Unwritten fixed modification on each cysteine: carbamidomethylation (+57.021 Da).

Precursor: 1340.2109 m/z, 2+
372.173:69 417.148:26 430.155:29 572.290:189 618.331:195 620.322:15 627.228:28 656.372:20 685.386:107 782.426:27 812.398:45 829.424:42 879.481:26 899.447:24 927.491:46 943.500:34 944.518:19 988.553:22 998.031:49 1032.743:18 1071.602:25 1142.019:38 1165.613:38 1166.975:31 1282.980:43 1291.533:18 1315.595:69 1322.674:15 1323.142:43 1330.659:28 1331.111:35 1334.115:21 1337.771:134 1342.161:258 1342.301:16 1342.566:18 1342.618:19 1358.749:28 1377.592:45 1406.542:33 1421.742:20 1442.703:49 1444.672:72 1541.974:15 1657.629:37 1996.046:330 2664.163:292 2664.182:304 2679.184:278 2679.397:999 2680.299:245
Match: SIELEIPPPPNAVPGLESDTYISIK - 0.90
Mods: none | Elemental formula: C122H195N27O40 | Theoretical neutral mass: 2678.4055 Da | Cleavages seen: 6 of 24 | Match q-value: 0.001 | Neutral mass: 2678.407 Da | Stretches of unproven order: S1-E5, P9-A12, P14-K25
Annotation:
m/z 572.290: b5
m/z 685.386: b6
m/z 782.426: b7
m/z 879.481: b8
m/z 998.031: y19^2+
m/z 1322.674: y12
m/z 1421.742: y13
m/z 2679.397: precursor

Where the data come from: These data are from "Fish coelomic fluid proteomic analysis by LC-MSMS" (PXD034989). Protease for the digest: trypsin. The experiment used timsTOF Pro as its mass spectrometer.